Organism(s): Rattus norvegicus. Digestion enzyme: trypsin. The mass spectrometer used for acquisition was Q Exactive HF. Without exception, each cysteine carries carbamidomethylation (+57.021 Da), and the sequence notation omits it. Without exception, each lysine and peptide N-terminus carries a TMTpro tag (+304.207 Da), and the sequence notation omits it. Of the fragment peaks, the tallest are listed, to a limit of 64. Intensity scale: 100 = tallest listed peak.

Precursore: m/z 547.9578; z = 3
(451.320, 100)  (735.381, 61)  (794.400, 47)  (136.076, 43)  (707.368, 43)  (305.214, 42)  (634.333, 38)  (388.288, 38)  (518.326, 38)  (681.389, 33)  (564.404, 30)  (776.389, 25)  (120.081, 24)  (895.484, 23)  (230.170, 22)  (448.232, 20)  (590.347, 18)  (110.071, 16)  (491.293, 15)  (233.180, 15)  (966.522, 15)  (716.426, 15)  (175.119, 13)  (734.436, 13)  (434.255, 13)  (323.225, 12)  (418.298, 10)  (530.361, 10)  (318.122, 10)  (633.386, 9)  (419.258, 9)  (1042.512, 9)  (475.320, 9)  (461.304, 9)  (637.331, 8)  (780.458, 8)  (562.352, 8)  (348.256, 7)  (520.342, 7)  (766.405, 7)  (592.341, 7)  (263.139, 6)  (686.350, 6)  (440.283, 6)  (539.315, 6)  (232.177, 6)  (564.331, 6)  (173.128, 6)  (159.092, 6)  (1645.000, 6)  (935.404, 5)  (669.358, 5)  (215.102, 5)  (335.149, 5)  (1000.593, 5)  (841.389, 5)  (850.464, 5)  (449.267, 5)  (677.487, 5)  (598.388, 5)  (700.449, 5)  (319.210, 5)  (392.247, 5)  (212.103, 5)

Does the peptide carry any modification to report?
The answer is no.

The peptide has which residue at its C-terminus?
The residue is arginine (R).

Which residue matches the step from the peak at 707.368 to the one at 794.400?
Gap: 87.032 | Match: serine (S) | Residue mass: 87.032

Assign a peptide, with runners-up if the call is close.
WTDSITSVICR
Estimated probability: 0.99

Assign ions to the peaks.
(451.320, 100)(?)  (735.381, 61)(y6)  (794.400, 47)(b4)  (136.076, 43)(?)  (707.368, 43)(b3)  (305.214, 42)(cleaved tag)  (634.333, 38)(y5)  (388.288, 38)(?)  (518.326, 38)(?)  (681.389, 33)(?)  (564.404, 30)(?)  (776.389, 25)(b4-18)  (120.081, 24)(?)  (895.484, 23)(?)  (230.170, 22)(?)  (448.232, 20)(y3)  (590.347, 18)(?)  (110.071, 16)(?)  (491.293, 15)(b1)  (233.180, 15)(?)  (966.522, 15)(?)  (716.426, 15)(?)  (175.119, 13)(y1)  (734.436, 13)(?)  (434.255, 13)(?)  (323.225, 12)(?)  (418.298, 10)(?)  (530.361, 10)(?)  (318.122, 10)(y2-17)  (633.386, 9)(?)  (419.258, 9)(?)  (1042.512, 9)(?)  (475.320, 9)(?)  (461.304, 9)(?)  (637.331, 8)(?)  (780.458, 8)(?)  (562.352, 8)(?)  (348.256, 7)(?)  (520.342, 7)(?)  (766.405, 7)(a4)  (592.341, 7)(b2)  (263.139, 6)(?)  (686.350, 6)(?)  (440.283, 6)(?)  (539.315, 6)(?)  (232.177, 6)(?)  (564.331, 6)(?)  (173.128, 6)(?)  (159.092, 6)(immonium W)  (1645.000, 6)(?)  (935.404, 5)(?)  (669.358, 5)(?)  (215.102, 5)(?)  (335.149, 5)(y2)  (1000.593, 5)(?)  (841.389, 5)(?)  (850.464, 5)(?)  (449.267, 5)(?)  (677.487, 5)(?)  (598.388, 5)(?)  (700.449, 5)(?)  (319.210, 5)(?)  (392.247, 5)(?)  (212.103, 5)(?)

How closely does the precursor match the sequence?
m/z calculated: 547.9578. Resulting error: -0.1 ppm.

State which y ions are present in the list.
y1, y2, y3, y5 and y6.

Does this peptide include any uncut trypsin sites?
Zero.